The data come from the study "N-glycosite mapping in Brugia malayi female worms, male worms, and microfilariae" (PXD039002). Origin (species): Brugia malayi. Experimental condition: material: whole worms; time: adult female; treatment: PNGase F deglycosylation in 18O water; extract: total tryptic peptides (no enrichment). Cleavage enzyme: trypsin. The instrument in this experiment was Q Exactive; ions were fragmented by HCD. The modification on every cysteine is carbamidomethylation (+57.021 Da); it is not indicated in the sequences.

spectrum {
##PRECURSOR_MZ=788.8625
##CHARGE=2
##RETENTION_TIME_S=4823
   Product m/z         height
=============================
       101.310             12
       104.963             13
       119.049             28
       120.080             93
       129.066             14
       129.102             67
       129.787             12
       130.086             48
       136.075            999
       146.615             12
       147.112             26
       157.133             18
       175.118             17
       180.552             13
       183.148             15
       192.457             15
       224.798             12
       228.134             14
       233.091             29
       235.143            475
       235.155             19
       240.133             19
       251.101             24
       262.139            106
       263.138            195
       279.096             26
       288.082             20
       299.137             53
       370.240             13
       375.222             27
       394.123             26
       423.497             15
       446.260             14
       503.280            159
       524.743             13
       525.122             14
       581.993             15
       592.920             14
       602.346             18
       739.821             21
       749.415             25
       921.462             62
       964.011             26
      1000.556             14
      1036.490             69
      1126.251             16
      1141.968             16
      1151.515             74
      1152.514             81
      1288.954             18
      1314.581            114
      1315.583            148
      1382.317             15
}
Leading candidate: VYYDDGDFVGALDK [0.99]
Mods: none | Bond coverage: 11 of 13 | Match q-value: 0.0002 | Source protein: Cullin-2 (bma-cul-2, A0A0K0IPN6) | Location: 398-411 | Taxon: Brugia malayi | Order not shown by the fragments: V1-Y2, G6-D7
Peak annotations:
136.075  immonium Y
235.143  a2
263.138  b2
503.280  y5
1315.583  b12
1314.581  y12
262.139  y2
120.080  immonium F
1152.514  y11 isotope
1151.515  y11
1036.490  y10
129.102  y1-18
921.462  y9
130.086  y1-17
375.222  y3
394.123  int(YDD)
147.112  y1
279.096  int(YD)
749.415  y7
251.101  int(YD-28)
288.082  int(DDG)
602.346  y6
129.066  int(GA)
228.134  int(VGA)
446.260  y4